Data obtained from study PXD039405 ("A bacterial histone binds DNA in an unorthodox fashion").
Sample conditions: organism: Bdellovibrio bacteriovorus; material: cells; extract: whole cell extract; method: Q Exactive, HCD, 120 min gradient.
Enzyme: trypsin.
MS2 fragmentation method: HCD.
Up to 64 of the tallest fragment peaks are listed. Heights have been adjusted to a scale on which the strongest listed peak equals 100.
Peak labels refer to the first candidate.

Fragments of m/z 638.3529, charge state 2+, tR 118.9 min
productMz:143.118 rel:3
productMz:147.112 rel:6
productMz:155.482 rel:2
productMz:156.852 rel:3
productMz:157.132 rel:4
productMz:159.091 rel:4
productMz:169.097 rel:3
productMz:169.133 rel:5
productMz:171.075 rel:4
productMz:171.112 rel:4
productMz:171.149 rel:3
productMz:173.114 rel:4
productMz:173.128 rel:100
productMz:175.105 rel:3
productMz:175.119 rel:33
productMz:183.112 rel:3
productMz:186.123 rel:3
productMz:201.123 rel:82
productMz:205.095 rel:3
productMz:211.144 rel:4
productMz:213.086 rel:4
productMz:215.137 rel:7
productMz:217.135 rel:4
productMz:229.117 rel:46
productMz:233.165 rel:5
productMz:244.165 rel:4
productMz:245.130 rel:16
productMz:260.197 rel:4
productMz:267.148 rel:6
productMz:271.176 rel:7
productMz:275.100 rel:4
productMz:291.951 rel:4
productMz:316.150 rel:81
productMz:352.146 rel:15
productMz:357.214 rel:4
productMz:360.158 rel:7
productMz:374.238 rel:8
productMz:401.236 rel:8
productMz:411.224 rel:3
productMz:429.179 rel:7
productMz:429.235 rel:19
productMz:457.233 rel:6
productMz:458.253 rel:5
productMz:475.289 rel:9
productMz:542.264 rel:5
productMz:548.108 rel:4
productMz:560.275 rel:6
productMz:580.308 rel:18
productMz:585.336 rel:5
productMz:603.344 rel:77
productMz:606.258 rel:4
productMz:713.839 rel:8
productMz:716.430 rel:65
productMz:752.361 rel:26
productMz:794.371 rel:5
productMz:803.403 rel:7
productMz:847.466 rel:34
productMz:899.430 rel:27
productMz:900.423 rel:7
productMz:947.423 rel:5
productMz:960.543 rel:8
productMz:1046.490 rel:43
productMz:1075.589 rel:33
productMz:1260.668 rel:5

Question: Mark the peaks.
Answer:
y1 +K	147.11
y2 +L	260.20
y3 +N	374.24
y4 +T	475.29
y6 +GA	603.34
y7 +L	716.43
y8 +M	847.47
y9 +L	960.54
y10 +D	1075.59
b2 +SL	201.12
b3 +D	316.15
b4 +L	429.24
b5 +M	560.28
y3-NH3	357.21
y6-H2O	585.34
b2-H2O	183.11
b4-H2O	411.22
b5-H2O	542.26
a2	173.13
a4	401.24
int(LG-CO)	143.12
int(LG)	171.11
int(LM-CO)	217.14
int(LM)	245.13
int(DLM)	360.16

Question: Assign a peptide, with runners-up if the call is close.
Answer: SLDLMLGATNLK
Confidence in the match: 99%
Likely also present: VEFFGDYIER, charge 2, m/z 637.81; its peaks: y1 175.12, b2 229.12, y4 580.31, y6 752.36, y7 899.43, y8 1046.49